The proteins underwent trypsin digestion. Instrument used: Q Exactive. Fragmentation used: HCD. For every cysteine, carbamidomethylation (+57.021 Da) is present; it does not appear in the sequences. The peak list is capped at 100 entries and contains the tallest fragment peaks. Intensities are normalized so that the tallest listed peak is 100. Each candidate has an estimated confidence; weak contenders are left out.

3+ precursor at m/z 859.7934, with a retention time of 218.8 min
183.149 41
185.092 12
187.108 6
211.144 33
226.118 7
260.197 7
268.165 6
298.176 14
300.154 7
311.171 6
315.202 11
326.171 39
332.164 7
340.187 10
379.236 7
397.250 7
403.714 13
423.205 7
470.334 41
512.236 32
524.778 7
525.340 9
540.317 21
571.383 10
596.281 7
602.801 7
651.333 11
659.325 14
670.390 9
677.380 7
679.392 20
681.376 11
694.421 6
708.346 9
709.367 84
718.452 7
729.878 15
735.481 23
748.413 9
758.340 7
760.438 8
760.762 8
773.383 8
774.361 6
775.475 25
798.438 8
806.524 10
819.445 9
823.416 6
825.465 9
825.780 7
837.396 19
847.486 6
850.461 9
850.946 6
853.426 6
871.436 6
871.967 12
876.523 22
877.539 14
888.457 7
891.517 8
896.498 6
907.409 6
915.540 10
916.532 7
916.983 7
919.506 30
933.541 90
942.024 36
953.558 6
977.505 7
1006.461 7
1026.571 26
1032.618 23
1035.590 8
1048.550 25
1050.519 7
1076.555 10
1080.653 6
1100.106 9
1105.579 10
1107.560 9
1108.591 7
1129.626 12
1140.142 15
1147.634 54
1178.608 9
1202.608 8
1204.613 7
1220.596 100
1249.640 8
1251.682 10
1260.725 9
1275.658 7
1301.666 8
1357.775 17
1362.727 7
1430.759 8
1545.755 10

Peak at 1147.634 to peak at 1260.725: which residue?
The gap equals 113.091 and corresponds to leucine or isoleucine (L/I), which has a residue mass of 113.084.

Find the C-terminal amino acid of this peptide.
Lysine [K].

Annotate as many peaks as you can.
y2 +LK at 260.197, y4 +PL at 470.334, y5 +T at 571.383, y6 +F at 718.452, y7 +G at 775.475, y8 +T at 876.523, y9 +G at 933.541, y10 +V at 1032.618, y11 +D at 1147.634, y12 +I at 1260.725, y13 +P at 1357.775, y13(2+) at 679.392, b4 at 596.281, b5 +L at 709.367, b6(2+) +P at 403.714, b10 at 1220.596, b11(2+) +P at 659.325, b13 +ID at 1545.755, b13(2+) at 773.383, y7-H2O(2+) at 379.236, y9-H2O at 915.540, y11-H2O at 1129.626, y13-H2O(2+) at 670.390, b7-NH3 at 888.457, a5 at 681.376, internal LP-CO at 183.149, internal LP at 211.144, internal PVE at 326.171, internal EPI at 340.187, internal PVEGE at 512.236

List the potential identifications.
  YREFLPVEGEPIDVGTGFTPLLK | 99%

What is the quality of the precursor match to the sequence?
By calculation the m/z is 859.7915, which means an error of +2.2 ppm.

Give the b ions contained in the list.
b4, b5, b6, b10, b11 and b13.